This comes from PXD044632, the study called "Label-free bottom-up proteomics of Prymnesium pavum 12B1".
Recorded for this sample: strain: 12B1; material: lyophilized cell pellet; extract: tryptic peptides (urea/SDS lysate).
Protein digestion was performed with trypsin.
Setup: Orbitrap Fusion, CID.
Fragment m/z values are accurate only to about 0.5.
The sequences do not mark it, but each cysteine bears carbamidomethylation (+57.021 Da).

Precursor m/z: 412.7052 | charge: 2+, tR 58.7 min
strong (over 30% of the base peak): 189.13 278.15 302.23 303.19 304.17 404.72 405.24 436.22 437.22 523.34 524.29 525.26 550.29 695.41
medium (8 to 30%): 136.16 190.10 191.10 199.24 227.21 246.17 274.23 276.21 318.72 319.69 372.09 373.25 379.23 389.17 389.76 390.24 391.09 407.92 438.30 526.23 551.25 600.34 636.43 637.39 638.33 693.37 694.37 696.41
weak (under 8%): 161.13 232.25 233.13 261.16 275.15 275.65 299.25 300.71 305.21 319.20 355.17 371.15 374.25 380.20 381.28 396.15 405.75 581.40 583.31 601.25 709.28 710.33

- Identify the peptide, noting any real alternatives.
  MGISGFGR (0.99)

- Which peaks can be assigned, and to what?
  161.13 (a(2)); 189.13 (b(2)); 232.25 (y(2)); 274.23 (a(3)); 302.23 (b(3)); 318.72 (y(6)++); 371.15 (b(4)-H2O); 379.23 (y(3)); 389.17 (b(4)); 436.22 (y(4)); 523.34 (y(5)); 636.43 (y(6)); 693.37 (y(7))

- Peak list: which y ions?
  y2, y3, y4, y5, y6 and y7.

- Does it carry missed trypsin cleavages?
  The peptide contains none.

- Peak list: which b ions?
  b2, b3 and b4.

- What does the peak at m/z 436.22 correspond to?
  The peak at m/z 436.22 is y(4): the last 4 residues (GFGR), charge 1+.